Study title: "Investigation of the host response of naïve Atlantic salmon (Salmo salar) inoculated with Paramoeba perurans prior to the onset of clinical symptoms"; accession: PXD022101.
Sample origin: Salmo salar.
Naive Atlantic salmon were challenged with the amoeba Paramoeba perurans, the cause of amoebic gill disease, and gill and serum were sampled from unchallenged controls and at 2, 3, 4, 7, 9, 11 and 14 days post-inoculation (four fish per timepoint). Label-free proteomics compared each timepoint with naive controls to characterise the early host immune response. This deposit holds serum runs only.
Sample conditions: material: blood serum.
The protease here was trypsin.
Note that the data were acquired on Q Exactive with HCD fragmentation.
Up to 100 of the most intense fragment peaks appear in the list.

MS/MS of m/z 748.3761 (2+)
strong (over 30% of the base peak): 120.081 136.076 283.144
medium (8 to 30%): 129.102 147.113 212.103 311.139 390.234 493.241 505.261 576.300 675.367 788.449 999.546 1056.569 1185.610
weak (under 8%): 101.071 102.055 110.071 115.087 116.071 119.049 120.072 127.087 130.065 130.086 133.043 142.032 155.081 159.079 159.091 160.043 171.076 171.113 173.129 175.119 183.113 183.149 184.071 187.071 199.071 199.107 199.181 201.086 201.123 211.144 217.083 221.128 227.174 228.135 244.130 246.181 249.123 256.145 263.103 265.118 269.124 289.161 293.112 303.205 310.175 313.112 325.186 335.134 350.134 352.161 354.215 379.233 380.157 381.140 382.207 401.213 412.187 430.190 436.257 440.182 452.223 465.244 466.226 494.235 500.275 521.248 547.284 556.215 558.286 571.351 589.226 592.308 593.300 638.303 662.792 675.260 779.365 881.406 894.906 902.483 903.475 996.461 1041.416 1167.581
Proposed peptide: FYEGPNLVADSGVK
Posterior probability: 99%
Modifications: none; Chemical formula: C68H102N16O22; Explained intensity: 74%; Backbone bonds with an ion: 12 of 13; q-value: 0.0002; Precursor neutral mass: 1494.738 Da; Order not shown by the fragments: F1-Y2
Identified fragments: immonium E 102.055 | immonium F 120.081 | int(GP-CO) 127.087 | y1-H2O 129.102 | y1-NH3 130.086 | immonium Y 136.076 | y1 147.113 | int(GP) 155.081 | int(VA) 171.113 | int(EG) 187.071 | int(PN) 212.103 | int(NL) 228.135 | int(SGV) 244.130 | y2 246.181 | int(YE-CO) 265.118 | int(GPN) 269.124 | a2 283.144 | int(YE) 293.112 | y3 303.205 | b2 311.139 | int(PNL) 325.186 | int(YEG) 350.134 | int(GPNL) 382.207 | y4 390.234 | a3 412.187 | b3 440.182 | y10^2 500.275 | y5 505.261 | y6-H2O 558.286 | y6 576.300 | y7 675.367 | y8 788.449 | y9 902.483 | y10 999.546 | y11 1056.569 | y12 1185.610